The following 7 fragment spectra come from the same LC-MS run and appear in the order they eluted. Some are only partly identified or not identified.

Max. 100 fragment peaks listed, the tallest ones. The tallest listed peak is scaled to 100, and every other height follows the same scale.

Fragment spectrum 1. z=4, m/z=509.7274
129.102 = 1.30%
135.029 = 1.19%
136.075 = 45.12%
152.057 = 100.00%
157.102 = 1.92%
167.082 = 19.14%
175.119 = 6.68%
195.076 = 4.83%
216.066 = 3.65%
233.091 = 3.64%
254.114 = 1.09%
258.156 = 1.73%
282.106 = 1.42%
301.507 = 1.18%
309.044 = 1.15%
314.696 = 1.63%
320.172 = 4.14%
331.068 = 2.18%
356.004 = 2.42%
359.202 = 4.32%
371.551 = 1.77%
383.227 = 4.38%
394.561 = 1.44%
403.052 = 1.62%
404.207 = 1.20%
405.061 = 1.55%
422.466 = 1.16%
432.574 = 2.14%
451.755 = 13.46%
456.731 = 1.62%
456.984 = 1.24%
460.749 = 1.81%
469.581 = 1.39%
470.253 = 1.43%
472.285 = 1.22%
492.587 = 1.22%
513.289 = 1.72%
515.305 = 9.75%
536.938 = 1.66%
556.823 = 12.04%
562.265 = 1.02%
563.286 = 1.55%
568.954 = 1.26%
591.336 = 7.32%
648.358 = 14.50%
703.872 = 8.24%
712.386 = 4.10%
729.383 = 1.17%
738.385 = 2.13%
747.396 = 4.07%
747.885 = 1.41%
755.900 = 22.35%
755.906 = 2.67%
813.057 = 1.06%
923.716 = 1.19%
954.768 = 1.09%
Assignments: 175.119 (y1) | 515.305 (y4) | 258.156 (y4++) | 314.696 (y5++) | 383.227 (y6++) | 451.755 (y7++) | 301.507 (y7+++) | 556.823 (y9++) | 371.551 (y9+++) | 536.938 (y13+++) | 331.068 (b2) | 591.336 (y10-H3PO4++) | 648.358 (y11-H3PO4++) | 712.386 (y12-H3PO4++) | 755.900 (y13-H3PO4++) | 233.091 (b2-H3PO4) | 136.075 (Y immonium)
Sequence: YS[+79.9663]PSQNS[+79.9663]PIHHIPSRR (probable, 90%) / Y[+79.9663]SPSQNS[+79.9663]PIHHIPSRR (outside chance, 10%)
Positional isomers that this scan does not fully resolve.

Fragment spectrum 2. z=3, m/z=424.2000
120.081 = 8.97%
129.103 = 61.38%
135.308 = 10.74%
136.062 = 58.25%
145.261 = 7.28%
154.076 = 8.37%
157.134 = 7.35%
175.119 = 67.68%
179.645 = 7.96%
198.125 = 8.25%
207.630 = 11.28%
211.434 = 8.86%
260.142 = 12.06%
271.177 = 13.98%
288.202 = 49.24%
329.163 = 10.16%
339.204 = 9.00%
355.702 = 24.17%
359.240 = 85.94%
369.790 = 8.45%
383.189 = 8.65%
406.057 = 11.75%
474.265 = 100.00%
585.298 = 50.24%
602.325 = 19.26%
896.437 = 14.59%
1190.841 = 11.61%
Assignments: 175.119 (y1) | 288.202 (y2) | 359.240 (y3) | 474.265 (y4) | 602.325 (y5) | 260.142 (b2) | 271.177 (y2-NH3) | 585.298 (y5-NH3) | 329.163 (b3-H3PO4)
Sequence: MKS[+79.9663]LEQDALR (secure, 98%)

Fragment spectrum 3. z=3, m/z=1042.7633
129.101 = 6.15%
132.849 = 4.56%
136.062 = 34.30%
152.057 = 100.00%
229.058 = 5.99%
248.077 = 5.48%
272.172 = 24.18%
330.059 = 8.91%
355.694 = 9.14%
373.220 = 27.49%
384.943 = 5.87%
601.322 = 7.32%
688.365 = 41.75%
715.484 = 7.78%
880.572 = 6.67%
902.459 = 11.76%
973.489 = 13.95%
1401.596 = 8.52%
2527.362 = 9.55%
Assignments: none made
Sequence: not identified

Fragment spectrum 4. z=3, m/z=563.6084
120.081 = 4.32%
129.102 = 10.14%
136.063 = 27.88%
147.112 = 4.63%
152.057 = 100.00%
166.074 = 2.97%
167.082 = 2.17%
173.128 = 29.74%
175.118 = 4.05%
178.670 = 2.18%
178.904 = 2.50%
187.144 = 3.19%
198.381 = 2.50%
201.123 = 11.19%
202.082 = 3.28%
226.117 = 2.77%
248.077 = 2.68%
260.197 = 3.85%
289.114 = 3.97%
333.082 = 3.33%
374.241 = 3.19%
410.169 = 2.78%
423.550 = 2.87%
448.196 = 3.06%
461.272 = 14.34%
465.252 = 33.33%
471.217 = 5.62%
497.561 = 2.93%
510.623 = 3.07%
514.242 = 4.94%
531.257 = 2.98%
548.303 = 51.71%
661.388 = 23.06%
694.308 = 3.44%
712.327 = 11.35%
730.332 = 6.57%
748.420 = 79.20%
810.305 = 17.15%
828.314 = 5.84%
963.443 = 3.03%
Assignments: 147.112 (y1) | 260.197 (y2) | 374.241 (y3) | 461.272 (y4) | 548.303 (y5) | 661.388 (y6) | 748.420 (y7) | 828.314 (b8) | 129.102 (y1-H2O) | 471.217 (b5-H3PO4) | 730.332 (b8-H3PO4) | 810.305 (b8-H2O) | 173.128 (SI-CO internal) | 201.123 (SI internal) | 202.082 (SN internal) | 289.114 (SSN internal)
Sequence: SKS[+79.9663]DATASISLSSNLK (uncertain, 45%) / S[+79.9663]KSDATASISLSSNLK (outside chance, 35%) / SKSDAT[+79.9663]ASISLSSNLK (outside chance, 15%)
Positional isomers that this scan does not fully resolve.

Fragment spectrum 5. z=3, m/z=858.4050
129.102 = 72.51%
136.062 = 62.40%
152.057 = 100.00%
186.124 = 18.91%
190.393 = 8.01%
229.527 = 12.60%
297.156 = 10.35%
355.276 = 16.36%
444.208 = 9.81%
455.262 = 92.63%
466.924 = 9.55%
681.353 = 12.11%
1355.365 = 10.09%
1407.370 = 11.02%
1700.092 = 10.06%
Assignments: 455.262 (y4) | 681.353 (y6) | 186.124 (b2) | 444.208 (b4) | 129.102 (y1-H2O) | 297.156 (b3-H2O)
Sequence: GKEELAEAEIIKDSPDS[+79.9663]PEPPNK (outside chance, 35%) / GKEELAEAEIIKDS[+79.9663]PDSPEPPNK (outside chance, 25%)
Positional isomers that this scan does not fully resolve.

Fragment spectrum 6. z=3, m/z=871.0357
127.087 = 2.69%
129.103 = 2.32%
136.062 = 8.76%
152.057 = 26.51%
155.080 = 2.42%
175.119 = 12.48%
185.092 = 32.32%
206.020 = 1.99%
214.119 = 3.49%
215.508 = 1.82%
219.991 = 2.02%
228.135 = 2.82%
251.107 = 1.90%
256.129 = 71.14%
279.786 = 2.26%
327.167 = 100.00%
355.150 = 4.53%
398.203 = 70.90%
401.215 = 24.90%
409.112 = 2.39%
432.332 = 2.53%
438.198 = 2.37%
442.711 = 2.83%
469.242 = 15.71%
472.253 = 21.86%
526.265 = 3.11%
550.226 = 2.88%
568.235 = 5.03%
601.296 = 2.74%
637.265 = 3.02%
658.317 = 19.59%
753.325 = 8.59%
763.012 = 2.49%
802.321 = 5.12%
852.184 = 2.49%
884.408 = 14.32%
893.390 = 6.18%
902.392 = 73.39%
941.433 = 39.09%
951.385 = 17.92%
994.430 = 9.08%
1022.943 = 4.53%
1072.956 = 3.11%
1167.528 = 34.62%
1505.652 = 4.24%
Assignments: 175.119 (y1) | 401.215 (y3) | 472.253 (y4) | 601.296 (y5) | 658.317 (y6) | 884.408 (y8) | 442.711 (y8++) | 941.433 (y9) | 1167.528 (y11) | 802.321 (y15++) | 951.385 (y19++) | 185.092 (b2) | 256.129 (b3) | 327.167 (b4) | 398.203 (b5) | 469.242 (b6) | 526.265 (b7) | 1505.652 (y15-H3PO4) | 753.325 (y15-H3PO4++) | 902.392 (y19-H3PO4++) | 994.430 (y21-H3PO4++) | 1022.943 (y22-H3PO4++) | 228.135 (a3) | 127.087 (GP-CO internal) | 155.080 (GP internal) | 214.119 (AAA internal)
Sequence: [+42.0106]-AAAAAAGPSPGSGPGDS[+79.9663]PEGPEGEAPER (secure, 99%)

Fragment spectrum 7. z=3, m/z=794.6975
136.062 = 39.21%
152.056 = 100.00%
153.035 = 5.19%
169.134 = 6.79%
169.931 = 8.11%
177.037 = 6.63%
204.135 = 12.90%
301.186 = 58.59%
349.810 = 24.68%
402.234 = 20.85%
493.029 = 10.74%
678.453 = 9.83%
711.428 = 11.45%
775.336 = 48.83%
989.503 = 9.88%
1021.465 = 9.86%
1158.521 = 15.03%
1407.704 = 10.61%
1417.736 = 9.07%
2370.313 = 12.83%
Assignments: 204.135 (y2) | 301.186 (y3) | 402.234 (y4) | 711.428 (y7) | 775.336 (b6) | 1158.521 (b10)
Sequence: SRWDETPASQMGGST[+79.9663]PVLTPGK (favoured, 65%) / SRWDETPASQMGGS[+79.9663]TPVLTPGK (outside chance, 25%)
Positional isomers that this scan does not fully resolve.

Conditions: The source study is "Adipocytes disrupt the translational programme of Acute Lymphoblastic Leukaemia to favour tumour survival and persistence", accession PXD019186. This sample is of Homo sapiens origin. The peptides result from digestion with trypsin. For these measurements the instrument was Q Exactive.